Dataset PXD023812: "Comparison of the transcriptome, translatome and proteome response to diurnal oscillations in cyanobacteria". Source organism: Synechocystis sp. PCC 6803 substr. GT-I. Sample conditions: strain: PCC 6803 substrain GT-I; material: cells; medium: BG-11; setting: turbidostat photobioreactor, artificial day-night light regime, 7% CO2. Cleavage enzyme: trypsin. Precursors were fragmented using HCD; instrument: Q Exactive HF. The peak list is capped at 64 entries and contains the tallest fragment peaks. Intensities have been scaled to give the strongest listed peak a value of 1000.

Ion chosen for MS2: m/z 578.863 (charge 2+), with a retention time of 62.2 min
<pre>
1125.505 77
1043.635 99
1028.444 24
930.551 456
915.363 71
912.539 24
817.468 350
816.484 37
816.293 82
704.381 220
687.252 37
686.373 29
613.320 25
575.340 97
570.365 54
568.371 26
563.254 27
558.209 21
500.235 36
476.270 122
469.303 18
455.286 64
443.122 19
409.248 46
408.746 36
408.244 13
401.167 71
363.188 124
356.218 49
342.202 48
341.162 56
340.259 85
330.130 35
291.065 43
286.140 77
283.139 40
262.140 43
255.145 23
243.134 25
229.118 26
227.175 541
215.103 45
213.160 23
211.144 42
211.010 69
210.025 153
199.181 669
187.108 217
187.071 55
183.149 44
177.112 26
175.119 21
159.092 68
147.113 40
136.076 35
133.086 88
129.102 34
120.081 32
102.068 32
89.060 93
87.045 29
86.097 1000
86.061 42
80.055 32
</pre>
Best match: ILLLEVLTDK
Assignment confidence: almost certain, 99%
Other possibilities: n/a
Calculated mass: 1155.7115 Da | Bond coverage: 9 of 9 | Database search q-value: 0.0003 | Taxon: Synechocystis sp. | Precursor neutral mass: 1155.711 Da | Order not fixed by the main ion series: none
Ion assignments: Imm-L/I = 86.097; y1-H2O+ = 129.102; y1+ = 147.113; a2+ = 199.181; int(VL) = 213.160; b2+ = 227.175; int(EV) = 229.118; int(LE) = 243.134; y2+ = 262.140; b3+ = 340.259; int(LEV) = 342.202; int(LLE) = 356.218; y3+ = 363.188; int(LLEV) = 455.286; int(LLLE) = 469.303; y4+ = 476.270; y5+ = 575.340; y6-H2O+ = 686.373; y6+ = 704.381; y7+ = 817.468; y8-H2O+ = 912.539; y8+ = 930.551; y9+ = 1043.635